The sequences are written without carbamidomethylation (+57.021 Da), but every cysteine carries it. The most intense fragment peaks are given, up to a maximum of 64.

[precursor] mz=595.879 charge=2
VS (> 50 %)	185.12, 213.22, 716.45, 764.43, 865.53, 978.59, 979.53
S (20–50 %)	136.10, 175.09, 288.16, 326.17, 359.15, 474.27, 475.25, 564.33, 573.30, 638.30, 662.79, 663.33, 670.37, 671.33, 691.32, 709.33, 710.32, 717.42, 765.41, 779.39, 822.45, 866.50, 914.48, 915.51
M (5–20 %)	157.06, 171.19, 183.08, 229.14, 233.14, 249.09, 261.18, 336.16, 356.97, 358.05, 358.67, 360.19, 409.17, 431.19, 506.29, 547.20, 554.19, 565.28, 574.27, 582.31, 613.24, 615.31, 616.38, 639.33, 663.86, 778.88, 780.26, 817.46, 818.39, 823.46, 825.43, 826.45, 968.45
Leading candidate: VLLTTVLLYR (0.99)
Modifications: none | Molecular formula: C57H99N13O14 | Calculated mass: 1189.7434 Da | Cleavages seen: 6 of 9 | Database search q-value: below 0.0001 | Organism: Trichodesmium erythraeum | Precursor neutral mass: 1189.743 Da | Residues the ladder does not order: V1-L2, L7-Y9
Assigned peaks: immonium Y (136.10), y1-H2O (157.06), y1 (175.09), a2 (185.12), b2 (213.22), b3 (326.17), b4-H2O (409.17), y4 (564.33), y4 iso1 (565.28), y5 (663.33), y6 (764.43), y6 iso1 (765.41), y7 (865.53), y7 iso1 (866.50), y8 (978.59), y8 iso1 (979.53)

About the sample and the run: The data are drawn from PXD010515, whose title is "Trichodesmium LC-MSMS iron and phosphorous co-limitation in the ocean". Source organism: Trichodesmium erythraeum IMS101. The proteins underwent trypsin digestion. The measurements were made on Orbitrap Fusion. Expect fragment mass errors of up to 0.5 m/z.